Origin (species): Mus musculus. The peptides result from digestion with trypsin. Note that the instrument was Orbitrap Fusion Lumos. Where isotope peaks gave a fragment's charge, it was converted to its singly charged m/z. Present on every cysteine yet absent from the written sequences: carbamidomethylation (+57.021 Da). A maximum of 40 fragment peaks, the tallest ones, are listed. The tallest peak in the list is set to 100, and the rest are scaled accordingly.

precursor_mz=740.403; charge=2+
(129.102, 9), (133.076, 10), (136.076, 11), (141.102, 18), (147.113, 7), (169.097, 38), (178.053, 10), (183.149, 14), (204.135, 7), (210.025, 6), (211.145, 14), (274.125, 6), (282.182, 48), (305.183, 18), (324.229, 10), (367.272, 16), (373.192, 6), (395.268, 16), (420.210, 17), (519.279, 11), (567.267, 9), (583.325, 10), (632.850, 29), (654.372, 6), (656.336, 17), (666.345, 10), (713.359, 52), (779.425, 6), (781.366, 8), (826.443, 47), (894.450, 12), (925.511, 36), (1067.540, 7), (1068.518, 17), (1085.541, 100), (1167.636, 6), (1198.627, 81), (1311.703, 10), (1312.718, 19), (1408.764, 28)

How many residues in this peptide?
The peptide is 14 residues long.

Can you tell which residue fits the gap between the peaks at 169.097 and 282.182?
With a residue mass of 113.084, leucine or isoleucine (L/I) matches the gap of 113.085.

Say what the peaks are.
147.11 (y1 +K), 204.14 (y2 +G), 305.18 (y3 +T), 420.21 (y4 +D), 519.28 (y5 +V), 656.34 (y6 +H), 713.36 (y7 +G), 826.44 (y8 +L), 925.51 (y9 +V), 1085.54 (y10 +C), 1198.63 (y11 +I), 1311.70 (y12 +I), 1408.76 (y13 +P), 169.10 (b2 +AP), 282.18 (b3 +I), 395.27 (b4 +I), 654.37 (b6 +CV), 129.10 (y1-H2O), 1067.54 (y10-H2O), 1068.52 (y10-NH3), 141.10 (a2), 367.27 (a4), 183.15 (PI-CO internal), 211.15 (PI internal), 274.13 (IC internal), 324.23 (PII internal), 373.19 (ICV internal), 583.33 (PIICV internal)

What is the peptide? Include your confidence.
APIICVLGHVDTGK (99%)

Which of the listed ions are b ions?
b2, b3, b4 and b6.

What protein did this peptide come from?
Eukaryotic translation initiation factor 5B (Eif5b, Q05D44), residues 627 to 640.

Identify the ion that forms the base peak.
m/z: 1085.541 | Ion: y10 | Description: the last 10 residues (CVLGHVDTGK), charge 1+

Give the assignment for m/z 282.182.
You are looking at b3 at m/z 282.182, which corresponds to the first 3 residues (API), charge 1+.